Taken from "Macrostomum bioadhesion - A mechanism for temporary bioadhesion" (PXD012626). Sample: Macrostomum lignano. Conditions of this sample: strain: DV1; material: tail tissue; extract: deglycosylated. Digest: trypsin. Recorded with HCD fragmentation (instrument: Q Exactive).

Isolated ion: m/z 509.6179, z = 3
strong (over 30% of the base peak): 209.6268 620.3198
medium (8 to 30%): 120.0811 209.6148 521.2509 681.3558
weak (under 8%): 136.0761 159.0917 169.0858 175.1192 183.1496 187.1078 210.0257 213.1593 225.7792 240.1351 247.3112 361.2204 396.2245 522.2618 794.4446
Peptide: LPAAGVGDLIVC(cam)SVR, 90%
Theoretical neutral mass: 1525.8286 Da
Precursor error: +2.1 ppm
Cleavages seen: 6 of 14
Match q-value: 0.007
Order taken from the database: L1-D8, S13-V14
Fragment annotation: 620.32 y5 | 521.25 y4 | 681.36 b8 | 175.12 y1 | 794.44 b9 | 361.22 y3 | 396.22 internal-PAAGV | 183.15 a2 | 240.14 internal-PAA